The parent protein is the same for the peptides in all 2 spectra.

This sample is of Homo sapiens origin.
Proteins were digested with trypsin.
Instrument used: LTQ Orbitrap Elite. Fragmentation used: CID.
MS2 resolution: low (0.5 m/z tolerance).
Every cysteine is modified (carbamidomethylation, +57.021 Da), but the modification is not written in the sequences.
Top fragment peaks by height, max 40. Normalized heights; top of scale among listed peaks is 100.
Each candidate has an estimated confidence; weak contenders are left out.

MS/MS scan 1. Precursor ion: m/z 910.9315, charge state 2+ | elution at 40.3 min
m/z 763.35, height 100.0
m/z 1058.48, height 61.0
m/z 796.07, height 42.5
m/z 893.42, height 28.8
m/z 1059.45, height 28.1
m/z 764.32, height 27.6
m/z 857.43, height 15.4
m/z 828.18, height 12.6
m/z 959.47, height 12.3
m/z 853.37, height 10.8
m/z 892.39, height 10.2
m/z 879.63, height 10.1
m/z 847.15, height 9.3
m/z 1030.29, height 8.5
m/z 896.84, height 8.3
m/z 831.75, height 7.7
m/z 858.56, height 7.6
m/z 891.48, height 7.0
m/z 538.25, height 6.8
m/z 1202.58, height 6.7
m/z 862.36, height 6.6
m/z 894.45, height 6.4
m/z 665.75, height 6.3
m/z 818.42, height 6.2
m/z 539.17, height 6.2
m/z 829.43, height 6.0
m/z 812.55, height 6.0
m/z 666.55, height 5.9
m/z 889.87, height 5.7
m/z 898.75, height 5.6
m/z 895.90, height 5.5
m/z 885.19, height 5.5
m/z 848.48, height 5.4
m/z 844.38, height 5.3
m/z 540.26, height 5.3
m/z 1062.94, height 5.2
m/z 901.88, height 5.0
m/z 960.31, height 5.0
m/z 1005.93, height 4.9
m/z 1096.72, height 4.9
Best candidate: (+27.99)-MAPYQGPDAVPGALDYK
Confidence: 0.90
Peak identities: y4 (538.25), y7 (763.35), y7 iso1 (764.32), y15 2+ (796.07), y8-H2O (844.38), y8 (862.36), p-H2O 2+ (901.88), b9 (959.47), b9 iso1 (960.31), b10 (1058.48), b10 iso1 (1059.45), y12 (1202.58)

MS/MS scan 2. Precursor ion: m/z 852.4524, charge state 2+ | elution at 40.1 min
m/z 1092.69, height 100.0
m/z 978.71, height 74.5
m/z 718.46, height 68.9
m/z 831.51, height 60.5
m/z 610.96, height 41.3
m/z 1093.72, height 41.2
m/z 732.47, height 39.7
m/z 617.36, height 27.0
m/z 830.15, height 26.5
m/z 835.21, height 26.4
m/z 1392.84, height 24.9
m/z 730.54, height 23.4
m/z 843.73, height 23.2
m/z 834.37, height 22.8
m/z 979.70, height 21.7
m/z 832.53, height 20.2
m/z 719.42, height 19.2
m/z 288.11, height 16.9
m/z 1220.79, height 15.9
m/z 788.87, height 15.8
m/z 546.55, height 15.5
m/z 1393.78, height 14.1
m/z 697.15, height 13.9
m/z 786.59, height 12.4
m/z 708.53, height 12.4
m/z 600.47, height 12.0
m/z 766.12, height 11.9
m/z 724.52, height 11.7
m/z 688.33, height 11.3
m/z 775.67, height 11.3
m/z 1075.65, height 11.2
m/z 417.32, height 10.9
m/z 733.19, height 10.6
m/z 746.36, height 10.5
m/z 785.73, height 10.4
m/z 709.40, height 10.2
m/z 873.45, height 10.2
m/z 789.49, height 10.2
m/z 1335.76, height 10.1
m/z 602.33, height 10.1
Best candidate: (+27.99)-VLAGDKNFITAEELR
Confidence: 0.90
Peak identities: y2 (288.11), y3 (417.32), y4 (546.55), y5-NH3 (600.47), y10 2+ (610.96), y5 (617.36), y12 2+ (697.15), b7-H2O (708.53), y6 (718.46), y6 iso1 (719.42), y13 2+ (732.47), y7 (831.51), y7 iso1 (832.53), p-H2O 2+ (843.73), b8 (873.45), y8 (978.71), y8 iso1 (979.70), y9-NH3 (1075.65), y9 (1092.69), y9 iso1 (1093.72), y10 (1220.79), y11 (1335.76), y12 (1392.84), y12 iso1 (1393.78)

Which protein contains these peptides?
Alpha-actinin-4 (ACTN4, O43707).

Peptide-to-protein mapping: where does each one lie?
VLAGDKNFITAEELR (854-868), MAPYQGPDAVPGALDYK (883-899).

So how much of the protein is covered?
Sequence coverage is 4% (32 of 911 residues).